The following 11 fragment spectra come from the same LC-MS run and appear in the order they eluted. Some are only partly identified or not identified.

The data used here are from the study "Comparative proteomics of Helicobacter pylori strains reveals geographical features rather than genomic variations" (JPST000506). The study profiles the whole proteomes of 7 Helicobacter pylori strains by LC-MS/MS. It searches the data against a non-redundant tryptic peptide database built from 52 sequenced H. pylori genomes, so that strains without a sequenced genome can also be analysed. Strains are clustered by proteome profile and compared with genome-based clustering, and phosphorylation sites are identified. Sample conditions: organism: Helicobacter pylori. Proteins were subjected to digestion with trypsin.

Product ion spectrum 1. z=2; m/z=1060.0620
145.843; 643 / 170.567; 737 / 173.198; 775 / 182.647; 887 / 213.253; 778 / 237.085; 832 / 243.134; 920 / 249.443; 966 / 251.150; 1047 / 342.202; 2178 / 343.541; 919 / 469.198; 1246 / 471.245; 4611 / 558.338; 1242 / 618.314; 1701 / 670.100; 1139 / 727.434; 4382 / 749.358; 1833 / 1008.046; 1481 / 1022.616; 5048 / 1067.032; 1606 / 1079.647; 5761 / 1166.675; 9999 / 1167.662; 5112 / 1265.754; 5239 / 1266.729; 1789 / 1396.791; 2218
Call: IEVGEDIPTHTQAQIPKSR (60%) or other (40%)
Peaks accounted for: 342.202 -> b3+, 1266.729 -> y11+, 243.134 -> b2+

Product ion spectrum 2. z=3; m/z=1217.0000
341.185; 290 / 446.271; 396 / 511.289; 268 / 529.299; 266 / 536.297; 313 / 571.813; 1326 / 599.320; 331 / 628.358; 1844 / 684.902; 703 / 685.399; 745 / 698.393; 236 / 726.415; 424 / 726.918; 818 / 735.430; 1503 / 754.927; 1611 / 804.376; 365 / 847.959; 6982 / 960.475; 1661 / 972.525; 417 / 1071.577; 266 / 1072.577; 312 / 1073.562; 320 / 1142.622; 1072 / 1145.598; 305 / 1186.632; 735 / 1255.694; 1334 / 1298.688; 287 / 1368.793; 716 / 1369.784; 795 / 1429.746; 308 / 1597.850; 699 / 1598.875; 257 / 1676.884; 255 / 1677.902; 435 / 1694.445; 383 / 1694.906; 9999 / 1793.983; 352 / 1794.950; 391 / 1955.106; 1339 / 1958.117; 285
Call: SIQSLKPSMVALITGLSEVPPAGSVLIGVENDSIAR (90%)
Peaks accounted for: 1694.906 -> y17+, 847.959 -> y17++, 628.358 -> b12++, 960.475 -> y9+, 754.927 -> b15-H2O++, 735.430 -> b14++, 1955.106 -> b19+, 1255.694 -> b12+, 571.813 -> b11++, 1142.622 -> b11+, 726.918 -> b14-NH3++, 1369.784 -> b13+ isotope, 685.399 -> b13++ isotope, 1186.632 -> y11+, 1368.793 -> b13+, 684.902 -> b13++, 1597.850 -> y16+, 1677.902 -> y17-NH3+, 726.415 -> b14-H2O++, 972.525 -> b9+, 446.271 -> y4+, 804.376 -> y7+, 1793.983 -> y18+, 599.320 -> internal-PSMVAL, 1073.562 -> y10+, 536.297 -> b10++, 1072.577 -> b10+ isotope, 1429.746 -> y14+, 511.289 -> b5-H2O+, 529.299 -> b5+, 1071.577 -> b10+, 1598.875 -> y16+ isotope, 1676.884 -> y17-H2O+

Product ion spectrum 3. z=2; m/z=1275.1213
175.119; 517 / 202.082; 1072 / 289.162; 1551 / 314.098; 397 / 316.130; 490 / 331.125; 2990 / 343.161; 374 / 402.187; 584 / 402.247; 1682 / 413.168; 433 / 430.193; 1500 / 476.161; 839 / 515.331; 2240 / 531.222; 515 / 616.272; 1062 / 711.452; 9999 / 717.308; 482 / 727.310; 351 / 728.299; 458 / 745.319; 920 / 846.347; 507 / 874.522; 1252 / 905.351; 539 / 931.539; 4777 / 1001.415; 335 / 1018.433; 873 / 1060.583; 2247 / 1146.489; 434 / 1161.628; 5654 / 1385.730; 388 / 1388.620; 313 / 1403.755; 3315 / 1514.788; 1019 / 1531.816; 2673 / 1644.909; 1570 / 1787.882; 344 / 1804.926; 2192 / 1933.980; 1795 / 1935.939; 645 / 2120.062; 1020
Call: SNEVWEC[Carbamidomethyl]LQEITEGYPVLLNR (99%)
Peaks accounted for: 711.452 -> y6+, 1161.628 -> y10+, 931.539 -> y8+, 1403.755 -> y12+, 331.125 -> b3+, 1531.816 -> y13+, 1060.583 -> y9+, 515.331 -> y4+, 1804.926 -> y15+, 1933.980 -> y16+, 402.247 -> y3+, 1644.909 -> y14+, 289.162 -> y2+, 430.193 -> b4+, 874.522 -> y7+, 202.082 -> b2+, 616.272 -> b5+, 2120.062 -> y17+, 1514.788 -> y13-NH3+, 745.319 -> b6+, 1018.433 -> b8+, 476.161 -> internal-WEC[Carbamidomethyl], 402.187 -> internal-C[Carbamidomethyl]LQ, 905.351 -> b7+, 175.119 -> y1+, 531.222 -> internal-EC[Carbamidomethyl]LQ, 316.130 -> internal-WE, 1146.489 -> b9+, 413.168 -> b4-NH3+, 314.098 -> b3-NH3+, 343.161 -> internal-NEV, 727.310 -> b6-H2O+, 1388.620 -> b11+

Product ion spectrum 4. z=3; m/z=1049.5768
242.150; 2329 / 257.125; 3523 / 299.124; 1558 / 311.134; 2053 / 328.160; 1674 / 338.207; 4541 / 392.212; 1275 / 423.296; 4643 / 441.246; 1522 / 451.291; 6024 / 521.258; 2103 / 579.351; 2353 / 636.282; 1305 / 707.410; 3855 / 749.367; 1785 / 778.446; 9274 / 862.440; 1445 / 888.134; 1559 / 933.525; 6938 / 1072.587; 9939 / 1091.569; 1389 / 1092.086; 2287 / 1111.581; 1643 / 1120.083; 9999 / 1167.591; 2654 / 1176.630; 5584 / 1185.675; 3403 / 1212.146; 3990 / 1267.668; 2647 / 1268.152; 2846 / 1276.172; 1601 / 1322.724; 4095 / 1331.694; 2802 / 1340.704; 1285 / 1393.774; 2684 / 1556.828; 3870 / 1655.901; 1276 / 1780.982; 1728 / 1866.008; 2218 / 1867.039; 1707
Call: QILIQQALGSNDPIVYAHLPIILDETSGK (99%)
Peaks accounted for: 1120.083 -> y21++, 1072.587 -> y10+, 778.446 -> b7-NH3+, 933.525 -> y17++, 451.291 -> b4-NH3+, 1176.630 -> y22++, 338.207 -> b3-NH3+, 1322.724 -> y12+, 1212.146 -> y23++, 1556.828 -> y14+, 707.410 -> b6-NH3+, 257.125 -> internal-QQ, 1185.675 -> y11+, 1268.152 -> y24-NH3++ isotope, 1331.694 -> y25-NH3++, 1393.774 -> y13+, 1267.668 -> y24-NH3++, 579.351 -> b5-NH3+, 242.150 -> b2+, 1092.086 -> y20++ isotope, 1866.008 -> y17+, 521.258 -> y5+, 749.367 -> y7+, 1867.039 -> y17+ isotope, 328.160 -> internal-QQA, 1111.581 -> y21-NH3++, 1276.172 -> y24++, 441.246 -> internal-IQQA, 862.440 -> y8+, 1091.569 -> y20++, 636.282 -> y6+, 1655.901 -> y15+, 392.212 -> y4+

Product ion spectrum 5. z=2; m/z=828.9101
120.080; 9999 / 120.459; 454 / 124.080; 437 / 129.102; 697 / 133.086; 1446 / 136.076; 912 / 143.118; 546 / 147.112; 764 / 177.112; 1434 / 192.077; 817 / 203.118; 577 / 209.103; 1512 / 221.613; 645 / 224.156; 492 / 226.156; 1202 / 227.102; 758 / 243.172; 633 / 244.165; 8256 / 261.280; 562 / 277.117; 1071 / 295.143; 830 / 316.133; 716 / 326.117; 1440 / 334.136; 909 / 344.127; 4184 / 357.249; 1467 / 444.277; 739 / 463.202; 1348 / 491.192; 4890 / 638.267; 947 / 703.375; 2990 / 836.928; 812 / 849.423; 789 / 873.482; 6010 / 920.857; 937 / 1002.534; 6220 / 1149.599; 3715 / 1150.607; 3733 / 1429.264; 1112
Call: C[Carbamidomethyl]SLFFEGLC[Carbamidomethyl]VSLPK (99%)
Peaks accounted for: 120.080 -> F immonium, 244.165 -> y2+, 1002.534 -> y9+, 873.482 -> y8+, 1150.607 -> y10+ isotope, 1149.599 -> y10+, 703.375 -> y6+, 357.249 -> y3+, 226.156 -> y2-H2O+, 277.117 -> internal-FE, 334.136 -> internal-FEG, 295.143 -> internal-FF, 147.112 -> y1+, 444.277 -> y4+, 316.133 -> internal-FEG-H2O, 129.102 -> y1-H2O+

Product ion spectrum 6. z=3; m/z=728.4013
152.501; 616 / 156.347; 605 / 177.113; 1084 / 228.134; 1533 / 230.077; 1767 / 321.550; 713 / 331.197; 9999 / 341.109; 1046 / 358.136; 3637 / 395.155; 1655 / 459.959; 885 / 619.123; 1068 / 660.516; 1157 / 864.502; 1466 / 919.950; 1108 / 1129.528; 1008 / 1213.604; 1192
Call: DNQVLFQFLHLGVDLIPSK (60%) or other (40%)
Peaks accounted for: 331.197 -> y3+, 358.136 -> b3+, 230.077 -> b2+, 228.134 -> internal-QV, 341.109 -> b3-NH3+

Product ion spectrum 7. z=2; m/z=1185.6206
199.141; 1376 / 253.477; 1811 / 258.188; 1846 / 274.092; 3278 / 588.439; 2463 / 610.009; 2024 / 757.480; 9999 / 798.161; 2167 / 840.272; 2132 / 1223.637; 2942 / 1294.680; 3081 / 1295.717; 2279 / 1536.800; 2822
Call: DLSEYLLLEASYTDPISLSLK (60%) or other (40%)
Peaks accounted for: 757.480 -> y7+, 1294.680 -> y12+, 1223.637 -> y11+, 1536.800 -> y14+

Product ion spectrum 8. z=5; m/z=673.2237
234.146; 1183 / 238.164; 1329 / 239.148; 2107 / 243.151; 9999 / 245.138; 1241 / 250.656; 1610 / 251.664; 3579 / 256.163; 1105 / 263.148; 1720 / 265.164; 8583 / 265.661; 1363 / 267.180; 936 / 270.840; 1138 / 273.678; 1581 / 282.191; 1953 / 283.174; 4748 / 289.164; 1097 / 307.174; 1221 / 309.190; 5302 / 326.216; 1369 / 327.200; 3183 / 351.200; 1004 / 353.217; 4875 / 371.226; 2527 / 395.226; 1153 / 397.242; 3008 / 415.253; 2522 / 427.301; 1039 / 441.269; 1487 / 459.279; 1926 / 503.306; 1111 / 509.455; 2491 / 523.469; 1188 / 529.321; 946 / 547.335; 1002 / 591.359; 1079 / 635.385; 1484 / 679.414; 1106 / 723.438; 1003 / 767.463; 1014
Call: no confident match

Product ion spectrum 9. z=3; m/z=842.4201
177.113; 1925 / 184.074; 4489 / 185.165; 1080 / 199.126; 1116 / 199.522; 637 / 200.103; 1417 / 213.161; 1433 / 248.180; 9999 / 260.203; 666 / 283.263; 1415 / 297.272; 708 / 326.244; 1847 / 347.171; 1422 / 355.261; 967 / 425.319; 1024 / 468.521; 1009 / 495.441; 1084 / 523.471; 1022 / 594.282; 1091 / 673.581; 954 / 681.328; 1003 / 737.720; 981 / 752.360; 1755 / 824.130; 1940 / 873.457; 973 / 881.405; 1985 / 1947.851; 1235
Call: no confident match

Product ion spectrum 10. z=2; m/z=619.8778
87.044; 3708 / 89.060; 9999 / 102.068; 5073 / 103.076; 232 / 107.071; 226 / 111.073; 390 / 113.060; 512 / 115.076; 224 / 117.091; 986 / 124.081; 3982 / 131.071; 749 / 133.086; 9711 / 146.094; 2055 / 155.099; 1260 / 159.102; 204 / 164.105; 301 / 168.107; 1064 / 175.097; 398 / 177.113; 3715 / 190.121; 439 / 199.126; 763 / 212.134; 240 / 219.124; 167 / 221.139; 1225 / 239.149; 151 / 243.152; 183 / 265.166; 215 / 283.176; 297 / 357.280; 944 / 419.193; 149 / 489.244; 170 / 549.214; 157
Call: NKPNITLLTPK (50%) or other (50%)
Peaks accounted for: 243.152 -> b2+

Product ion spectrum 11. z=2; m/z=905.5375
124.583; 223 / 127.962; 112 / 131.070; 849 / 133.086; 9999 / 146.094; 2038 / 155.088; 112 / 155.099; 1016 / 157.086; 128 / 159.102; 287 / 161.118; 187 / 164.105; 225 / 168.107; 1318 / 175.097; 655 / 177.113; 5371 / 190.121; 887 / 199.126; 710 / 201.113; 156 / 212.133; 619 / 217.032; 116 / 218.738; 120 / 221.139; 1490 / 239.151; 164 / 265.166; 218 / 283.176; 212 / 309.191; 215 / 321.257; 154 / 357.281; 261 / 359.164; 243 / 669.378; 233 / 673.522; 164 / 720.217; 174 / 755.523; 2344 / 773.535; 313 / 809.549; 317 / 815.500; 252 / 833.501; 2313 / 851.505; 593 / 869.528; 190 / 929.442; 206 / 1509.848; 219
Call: unassigned